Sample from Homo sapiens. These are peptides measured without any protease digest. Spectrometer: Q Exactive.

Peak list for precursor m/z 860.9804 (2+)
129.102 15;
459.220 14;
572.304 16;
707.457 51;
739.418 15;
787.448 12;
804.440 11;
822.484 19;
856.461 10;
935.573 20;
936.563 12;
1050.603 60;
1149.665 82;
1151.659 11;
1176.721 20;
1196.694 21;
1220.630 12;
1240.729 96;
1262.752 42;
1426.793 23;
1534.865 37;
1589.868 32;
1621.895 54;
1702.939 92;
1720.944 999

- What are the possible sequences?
  VSGSQIVDIDKRKYL (very strong)

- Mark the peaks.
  {"1149.665": "y9", "1050.603": "y8", "1621.895": "y14", "707.457": "y5", "1262.752": "y10", "1534.865": "y13", "1589.868": "b14", "1426.793": "b13", "935.573": "y7", "822.484": "y6", "572.304": "b6", "739.418": "y12++", "459.220": "b5"}

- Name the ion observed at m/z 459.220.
  What appears at m/z 459.220 is b5, namely the first 5 residues (VSGSQ), charge 1+.

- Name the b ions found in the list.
  b5, b6, b13 and b14.

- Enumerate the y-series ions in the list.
  y5, y6, y7, y8, y9, y10, y12, y13 and y14.

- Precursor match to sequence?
  From the calculated m/z, 860.9832, an error of -3.3 ppm follows.